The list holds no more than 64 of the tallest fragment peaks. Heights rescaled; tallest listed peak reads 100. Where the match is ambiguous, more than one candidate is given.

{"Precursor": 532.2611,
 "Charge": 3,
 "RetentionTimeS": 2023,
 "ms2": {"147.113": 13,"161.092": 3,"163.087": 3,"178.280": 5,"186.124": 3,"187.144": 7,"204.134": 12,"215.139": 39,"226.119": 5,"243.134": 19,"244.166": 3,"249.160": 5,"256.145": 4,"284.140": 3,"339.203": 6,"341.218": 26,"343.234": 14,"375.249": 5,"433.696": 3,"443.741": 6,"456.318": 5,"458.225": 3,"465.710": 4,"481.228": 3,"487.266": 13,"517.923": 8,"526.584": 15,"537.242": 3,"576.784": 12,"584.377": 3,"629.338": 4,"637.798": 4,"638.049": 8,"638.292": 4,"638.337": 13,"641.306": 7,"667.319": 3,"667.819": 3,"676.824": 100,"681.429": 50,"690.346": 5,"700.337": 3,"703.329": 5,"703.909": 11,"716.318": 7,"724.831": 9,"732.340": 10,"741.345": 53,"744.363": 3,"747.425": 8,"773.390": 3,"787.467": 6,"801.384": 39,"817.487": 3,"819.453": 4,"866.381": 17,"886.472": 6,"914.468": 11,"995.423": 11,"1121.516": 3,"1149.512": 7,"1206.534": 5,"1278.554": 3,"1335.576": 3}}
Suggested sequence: LEAEMRTYNPWGK
P(correct): 99%
Formula: C71H107N19O21S | Theoretical neutral mass: 1593.7610 Da | Mass error: +0.3 ppm | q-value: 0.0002 | Protein: Centrosome and spindle pole-associated protein 1 (CSPP1, Q1MSJ5) | Protein positions: 661-673 | Taxon: Homo sapiens | Residues whose order the peaks leave open: M5-N9, P10-W11
Annotated peaks: 147.113 [y1] | 204.134 [y2] | 487.266 [y4] | 576.784 [y9++] | 641.306 [y10++] | 676.824 [y11++] | 741.345 [y12++] | 243.134 [b2] | 724.831 [b12++] | 186.124 [y2-H2O] | 667.819 [y11-H2O++] | 732.340 [y12-H2O++] | 716.318 [b12-NH3++] | 215.139 [a2] | 526.584 [precursor-NH3+++] | 256.145 [int PW-CO] | 284.140 [int PW]

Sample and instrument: Organisms in this study: Homo sapiens and Mus musculus. Recorded for this sample: genotype: JMJD5 catalytically dead mutant. Digestion protease: trypsin. Fragmentation was carried out by HCD, with Orbitrap Fusion Lumos as the instrument.